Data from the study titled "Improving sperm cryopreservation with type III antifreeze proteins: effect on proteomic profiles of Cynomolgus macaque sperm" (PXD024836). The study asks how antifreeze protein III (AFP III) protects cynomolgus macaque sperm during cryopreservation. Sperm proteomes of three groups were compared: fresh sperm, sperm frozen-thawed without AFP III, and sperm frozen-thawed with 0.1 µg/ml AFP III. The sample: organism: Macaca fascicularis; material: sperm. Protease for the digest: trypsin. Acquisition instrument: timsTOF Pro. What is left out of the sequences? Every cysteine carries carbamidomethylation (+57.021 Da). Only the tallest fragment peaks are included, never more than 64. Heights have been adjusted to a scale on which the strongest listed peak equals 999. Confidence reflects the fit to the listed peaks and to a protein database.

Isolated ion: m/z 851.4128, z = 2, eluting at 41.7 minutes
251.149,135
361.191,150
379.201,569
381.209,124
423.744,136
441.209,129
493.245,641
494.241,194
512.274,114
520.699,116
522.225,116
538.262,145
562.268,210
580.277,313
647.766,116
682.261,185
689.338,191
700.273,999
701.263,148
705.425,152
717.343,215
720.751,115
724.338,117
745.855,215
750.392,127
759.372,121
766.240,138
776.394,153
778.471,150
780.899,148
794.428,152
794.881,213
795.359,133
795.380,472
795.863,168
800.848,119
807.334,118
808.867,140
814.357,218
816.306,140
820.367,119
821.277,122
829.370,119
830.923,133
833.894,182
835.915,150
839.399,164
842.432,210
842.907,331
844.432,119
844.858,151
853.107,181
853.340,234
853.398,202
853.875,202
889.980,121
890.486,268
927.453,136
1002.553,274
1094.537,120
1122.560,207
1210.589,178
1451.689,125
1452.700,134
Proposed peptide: LHQNSPVLICMDFK [almost certain]
Mods: only the fixed ones
Calculated monoisotopic mass: 1700.8378 Da
Mass error: -15.7 ppm
Bonds covered: 7 of 13
Observed mass: 1700.811 Da
Order not fixed by the main ion series: P6-V7, C10-K14
Interpreted peaks:
251.149: b2
361.191: b3-H2O
379.201: b3
493.245: b4
522.225: y4-H2O
562.268: b5-H2O
580.277: b5
682.261: y5-H2O
700.273: y5
717.343: y12-H2O 2+
759.372: b7-NH3
776.394: b7
794.881: y13 2+
795.359: y6-H2O
842.432: precursor-H2O 2+
842.907: precursor-NH3 2+
1002.553: b9
1122.560: y9
1451.689: y12
1452.700: y12 13C